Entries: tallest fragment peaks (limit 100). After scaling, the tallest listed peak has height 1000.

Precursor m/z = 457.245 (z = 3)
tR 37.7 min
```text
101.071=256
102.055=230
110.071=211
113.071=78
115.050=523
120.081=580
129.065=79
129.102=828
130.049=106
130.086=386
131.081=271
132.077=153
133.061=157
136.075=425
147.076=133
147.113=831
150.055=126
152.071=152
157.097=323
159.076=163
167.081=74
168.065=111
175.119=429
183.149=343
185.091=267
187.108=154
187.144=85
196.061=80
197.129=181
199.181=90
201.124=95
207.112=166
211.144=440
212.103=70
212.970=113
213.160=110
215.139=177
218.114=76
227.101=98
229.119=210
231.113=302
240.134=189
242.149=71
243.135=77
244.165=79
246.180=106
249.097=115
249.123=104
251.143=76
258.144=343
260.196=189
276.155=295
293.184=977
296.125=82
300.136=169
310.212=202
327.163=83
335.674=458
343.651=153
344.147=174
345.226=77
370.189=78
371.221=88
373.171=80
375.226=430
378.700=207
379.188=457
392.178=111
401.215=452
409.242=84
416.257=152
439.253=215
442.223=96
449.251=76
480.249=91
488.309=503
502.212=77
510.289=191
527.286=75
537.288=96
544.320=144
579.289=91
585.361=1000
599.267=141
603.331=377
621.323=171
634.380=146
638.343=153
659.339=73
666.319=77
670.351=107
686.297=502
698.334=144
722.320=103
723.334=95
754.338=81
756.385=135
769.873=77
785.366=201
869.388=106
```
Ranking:
1. SPEKEDVPLVEK (0.99)
Mods: none; Chemical formula: C60H100N14O22; Monoisotopic mass: 1368.7137 Da; Bond coverage: 8 of 11; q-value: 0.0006; Observed mass: 1368.713 Da
Ion assignments: 102.055 Imm-E, 129.102 y1-H2O, 130.086 y1-NH3, 147.113 y1, 157.097 a2, 167.081 b2-H2O, 185.091 b2, 258.144 y2-H2O, 276.155 y2, 293.184 y5++, 296.125 b3-H2O, 310.212 int VPL, 343.651 b6++, 344.147 int EDV, 373.171 int KED, 375.226 y3, 439.253 int PLVE, 442.223 b4, 488.309 y4, 502.212 int EKED, 585.361 y5, 599.267 int PEKED, 686.297 b6, 698.334 int PEKEDV, 785.366 b7

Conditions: Organism of origin: Bos taurus. Recorded for this sample: strain: German Holstein; material: kidney cortex and medulla; medium: total mixed ration, 15% crude protein. The enzyme used for digestion was trypsin. Instrument of acquisition: Q Exactive HF.